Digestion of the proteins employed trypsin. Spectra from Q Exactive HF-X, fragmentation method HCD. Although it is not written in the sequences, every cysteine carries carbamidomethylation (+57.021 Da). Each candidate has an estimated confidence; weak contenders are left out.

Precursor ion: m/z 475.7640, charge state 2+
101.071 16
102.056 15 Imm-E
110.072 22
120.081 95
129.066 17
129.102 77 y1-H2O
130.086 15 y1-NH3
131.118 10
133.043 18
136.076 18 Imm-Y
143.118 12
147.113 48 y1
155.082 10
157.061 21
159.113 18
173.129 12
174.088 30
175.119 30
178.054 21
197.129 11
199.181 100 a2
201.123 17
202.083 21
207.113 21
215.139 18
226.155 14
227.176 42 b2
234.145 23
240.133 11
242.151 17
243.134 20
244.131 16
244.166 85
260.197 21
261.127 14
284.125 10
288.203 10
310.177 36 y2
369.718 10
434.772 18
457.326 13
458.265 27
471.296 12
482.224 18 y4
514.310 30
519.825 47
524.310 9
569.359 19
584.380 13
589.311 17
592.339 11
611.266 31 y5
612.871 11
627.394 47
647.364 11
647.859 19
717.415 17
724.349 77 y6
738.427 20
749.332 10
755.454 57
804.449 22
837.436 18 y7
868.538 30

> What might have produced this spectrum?
LLIEGDYK - 99%
Likely co-fragmented peptide: NSSVGLIQLNRPK, 3+, precursor 475.94. Ions: 202.083 b2, 244.166 y2, 514.310 y4, 627.394 y5, 755.454 y6, 868.538 y7